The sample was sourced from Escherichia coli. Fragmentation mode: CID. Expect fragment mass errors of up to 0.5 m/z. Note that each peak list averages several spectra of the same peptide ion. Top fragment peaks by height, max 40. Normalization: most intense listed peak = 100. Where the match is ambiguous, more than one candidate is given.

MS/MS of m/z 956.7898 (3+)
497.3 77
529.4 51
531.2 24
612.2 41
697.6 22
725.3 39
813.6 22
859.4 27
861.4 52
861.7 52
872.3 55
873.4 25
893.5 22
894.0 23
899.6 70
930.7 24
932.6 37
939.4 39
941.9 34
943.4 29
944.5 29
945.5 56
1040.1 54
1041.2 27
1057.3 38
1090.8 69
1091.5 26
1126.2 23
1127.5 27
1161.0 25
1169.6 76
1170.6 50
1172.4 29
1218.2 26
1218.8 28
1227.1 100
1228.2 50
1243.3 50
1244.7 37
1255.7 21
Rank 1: TADKDSATSQFFINVADNAFLDHGQR (99%)
Modifications: none
Chemical formula: C124H186N36O43
Theoretical neutral mass: 2867.3474 Da
Explained intensity: 58%
Bond coverage: 15 of 25
Protein: Peptidyl-prolyl cis-trans isomerase A (ppiA, P0AFL3)
Protein positions: 117-142
Species: Escherichia coli
Annotated peaks: 497.3 [y4] | 529.4 [y9^2] | 531.2 [b5] | 612.2 [y5] | 725.3 [y6] | 813.6 [b15^2] | 859.4 [y15^2 or b9-H2O] | 872.3 [y7] | 873.4 [y7 M+1] | 899.6 [y24^3] | 932.6 [y16^2] | 943.4 [y8] | 1040.1 [y18^2] | 1057.3 [y9] | 1090.8 [y19^2] | 1126.2 [y20^2] | 1161.0 [y21-NH3^2 or y21-H2O^2] | 1169.6 [y21^2] | 1172.4 [y10] | 1218.2 [y22-H2O^2] | 1227.1 [y22^2]